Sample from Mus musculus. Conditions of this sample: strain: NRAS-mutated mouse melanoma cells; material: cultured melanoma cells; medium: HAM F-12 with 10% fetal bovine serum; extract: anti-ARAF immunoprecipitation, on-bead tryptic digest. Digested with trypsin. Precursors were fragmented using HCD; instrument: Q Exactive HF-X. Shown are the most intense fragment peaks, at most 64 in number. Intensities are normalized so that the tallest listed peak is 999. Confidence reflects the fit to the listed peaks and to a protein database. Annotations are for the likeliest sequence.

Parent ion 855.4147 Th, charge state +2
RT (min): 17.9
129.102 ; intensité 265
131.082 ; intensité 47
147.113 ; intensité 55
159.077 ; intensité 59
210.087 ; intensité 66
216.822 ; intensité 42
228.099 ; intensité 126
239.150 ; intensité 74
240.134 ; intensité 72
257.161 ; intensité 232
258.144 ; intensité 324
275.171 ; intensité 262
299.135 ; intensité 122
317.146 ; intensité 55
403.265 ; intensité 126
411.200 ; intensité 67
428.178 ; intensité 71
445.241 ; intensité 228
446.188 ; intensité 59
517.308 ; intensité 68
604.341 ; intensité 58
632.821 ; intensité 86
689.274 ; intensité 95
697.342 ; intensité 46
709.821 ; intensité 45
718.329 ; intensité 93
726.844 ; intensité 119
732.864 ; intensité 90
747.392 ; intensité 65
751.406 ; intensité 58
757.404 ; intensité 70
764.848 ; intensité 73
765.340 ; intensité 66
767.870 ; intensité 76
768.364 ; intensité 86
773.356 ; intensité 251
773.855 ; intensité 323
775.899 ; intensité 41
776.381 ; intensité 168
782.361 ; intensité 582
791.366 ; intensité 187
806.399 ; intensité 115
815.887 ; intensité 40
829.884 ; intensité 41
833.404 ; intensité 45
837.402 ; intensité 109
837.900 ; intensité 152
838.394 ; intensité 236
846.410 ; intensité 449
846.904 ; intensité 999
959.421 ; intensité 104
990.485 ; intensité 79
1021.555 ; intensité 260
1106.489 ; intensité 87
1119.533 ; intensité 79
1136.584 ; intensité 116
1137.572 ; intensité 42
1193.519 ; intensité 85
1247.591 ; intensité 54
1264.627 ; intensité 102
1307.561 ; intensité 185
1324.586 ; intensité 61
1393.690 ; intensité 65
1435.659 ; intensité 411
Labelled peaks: 129.102 -> y1-H2O, 131.082 -> a2, 147.113 -> y1, 159.077 -> b2, 228.099 -> b3-H2O, 257.161 -> y2-H2O, 258.144 -> y2-NH3, 275.171 -> y2, 299.135 -> b4-H2O, 317.146 -> b4, 403.265 -> y3, 428.178 -> b5-H2O, 446.188 -> b5, 517.308 -> y4, 604.341 -> y5, 632.821 -> y10²⁺, 689.274 -> b7, 697.342 -> y11²⁺, 709.821 -> b13-NH3²⁺, 718.329 -> b13²⁺, 732.864 -> y12²⁺, 751.406 -> y6, 767.870 -> y13-NH3²⁺, 773.356 -> b14-H2O²⁺, 773.855 -> b14-NH3²⁺, 776.381 -> y13²⁺, 782.361 -> b14²⁺, 846.410 -> p-H2O²⁺, 846.904 -> p-NH3²⁺, 959.421 -> b9, 1021.555 -> y8, 1106.489 -> b10, 1136.584 -> y9, 1193.519 -> b11, 1264.627 -> y10, 1307.561 -> b12, 1393.690 -> y11, 1435.659 -> b13
Putative peptide: GTSAEQDNRFSNKQK
P(correct): 0.99
Mods: none | Monoisotopic mass: 1708.8129 Da | Cleavages seen: 12 of 14 | Measured neutral mass: 1708.815 Da | Order taken from the database: G1-T2, N8-R9